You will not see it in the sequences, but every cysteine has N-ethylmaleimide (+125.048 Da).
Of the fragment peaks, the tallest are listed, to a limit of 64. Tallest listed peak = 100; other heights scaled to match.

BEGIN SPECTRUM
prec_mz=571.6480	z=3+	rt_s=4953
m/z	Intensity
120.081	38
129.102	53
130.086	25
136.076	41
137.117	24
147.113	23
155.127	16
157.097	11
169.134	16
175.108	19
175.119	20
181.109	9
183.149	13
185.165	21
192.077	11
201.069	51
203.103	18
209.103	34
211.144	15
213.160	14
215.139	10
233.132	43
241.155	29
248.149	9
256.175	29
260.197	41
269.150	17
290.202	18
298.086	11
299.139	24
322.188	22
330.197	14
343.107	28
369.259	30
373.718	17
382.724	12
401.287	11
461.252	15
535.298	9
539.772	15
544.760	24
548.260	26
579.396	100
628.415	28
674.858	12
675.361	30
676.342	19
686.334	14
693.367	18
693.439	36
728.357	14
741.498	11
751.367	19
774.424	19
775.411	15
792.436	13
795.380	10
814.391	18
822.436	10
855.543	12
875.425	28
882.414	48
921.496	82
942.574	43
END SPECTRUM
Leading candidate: QK(+8)ELEGVCNPIITK(+8) - 0.99
Formula: C62[13C]12H125N15[15N]4O24S
Calculated monoisotopic mass: 1711.9150 Da
Precursor mass error: +4.2 ppm
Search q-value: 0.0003
Protein match: Heat shock 70 kDa protein cognate 4 (Hsc70-4, P11147)
Position in protein: 596-609
Neutral mass: 1711.922 Da
Order taken from the database: Q1-G6, P10-I11
Annotated peaks: 137.117 [y1-H2O] | 155.127 [y1] | 248.149 [b2-NH3] | 256.175 [y2] | 290.202 [y5^2] | 369.259 [y3] | 461.252 [y7^2] | 579.396 [y5] | 675.361 [b6-H2O] | 676.342 [b6-NH3] | 693.367 [b6] | 693.439 [y6] | 774.424 [b7-H2O] | 775.411 [b7-NH3] | 792.436 [b7] | 921.496 [y7]

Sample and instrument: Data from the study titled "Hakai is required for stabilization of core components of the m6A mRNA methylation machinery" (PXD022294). Sample source (organism): Drosophila melanogaster. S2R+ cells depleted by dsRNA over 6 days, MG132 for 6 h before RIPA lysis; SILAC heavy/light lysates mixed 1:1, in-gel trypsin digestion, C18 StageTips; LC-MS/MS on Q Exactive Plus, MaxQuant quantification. Recorded for this sample: strain: S2R+; material: cells; silac mix: Hakai knockdown (heavy) vs lacZ control knockdown (light), forward. Peptides were generated by digestion with trypsin. Note that the data were acquired on Q Exactive Plus with HCD fragmentation.